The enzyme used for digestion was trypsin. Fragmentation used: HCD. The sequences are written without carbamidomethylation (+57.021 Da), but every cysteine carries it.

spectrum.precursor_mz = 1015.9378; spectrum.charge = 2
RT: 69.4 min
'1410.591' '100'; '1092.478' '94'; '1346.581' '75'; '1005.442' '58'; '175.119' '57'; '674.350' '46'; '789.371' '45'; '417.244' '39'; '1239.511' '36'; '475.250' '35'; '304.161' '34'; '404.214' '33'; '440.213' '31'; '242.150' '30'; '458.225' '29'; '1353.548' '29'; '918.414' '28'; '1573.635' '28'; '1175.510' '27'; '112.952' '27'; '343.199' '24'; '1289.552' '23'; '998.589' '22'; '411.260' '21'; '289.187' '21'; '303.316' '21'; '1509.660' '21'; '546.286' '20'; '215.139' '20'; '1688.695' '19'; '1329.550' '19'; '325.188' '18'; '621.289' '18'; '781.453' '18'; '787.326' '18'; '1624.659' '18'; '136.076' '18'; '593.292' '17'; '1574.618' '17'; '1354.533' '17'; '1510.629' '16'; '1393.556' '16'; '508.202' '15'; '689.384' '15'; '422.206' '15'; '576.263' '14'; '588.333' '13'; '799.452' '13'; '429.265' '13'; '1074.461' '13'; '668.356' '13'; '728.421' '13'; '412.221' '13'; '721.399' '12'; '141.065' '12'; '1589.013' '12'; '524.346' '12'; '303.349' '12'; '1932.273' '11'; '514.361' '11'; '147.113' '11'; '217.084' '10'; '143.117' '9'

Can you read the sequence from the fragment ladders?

In neutral form, the 2+ precursor at m/z 1015.9378 has a mass of 2029.861 Da.

We read the y series from the C-terminus, starting from water plus a proton (19.018):
y1 175.119: +156.101 = R
y2 304.161: +129.042 = E
y3 417.244: +113.083 = L/I
y4 546.286: +129.042 = E
y5 674.350: +128.064 = Q
y6 789.371: +115.021 = D
y7 918.414: +129.043 = E
y8 1005.442: +87.028 = S
y9 1092.478: +87.036 = S
y10 1239.511: +147.033 = M(+15.99)
y11 1353.548: +114.037 = N
y13 1573.635: +220.087 = a gap, perhaps G + Y
Intact peptide (MH+) less the final y ion: 457.23 = an unread stretch

b fragments, read from the N-terminus, starting with one proton (1.007):
b? 242.150: +241.143 = a gap, perhaps L/I + Q
b? 343.199: +101.049 = T
b? 458.225: +115.026 = D
b? 621.289: +163.064 = Y

Given the precursor mass, the b ion at 621.289 and the y ion at 1353.548 break bonds that are 57.04 apart: G

These steps get as far as [241.143]TDYGNM(ox)SSEDQELER, leaving the gaps open. L is written for L/I.

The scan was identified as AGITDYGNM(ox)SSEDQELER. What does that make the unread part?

AGI accounts for the 241.143 gap (calc. 241.143).
Peptide mass: 2029.853 Da (calculated).

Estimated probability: 99%
Explained peaks:
136.076: immonium Y
175.119: y1
215.139: internal IT
217.084: internal TD
242.150: b3
304.161: y2
325.188: b4-H2O
343.199: b4
417.244: y3
440.213: b5-H2O
458.225: b5
546.286: y4
593.292: a6
621.289: b6
674.350: y5
787.326: y13^2+
789.371: y6
918.414: y7
1005.442: y8
1074.461: y9-H2O
1092.478: y9
1175.510: y10-CH4SO
1239.511: y10
1289.552: y11-CH4SO
1346.581: y12-CH4SO
1353.548: y11
1393.556: y12-NH3
1410.591: y12
1573.635: y13
1688.695: y14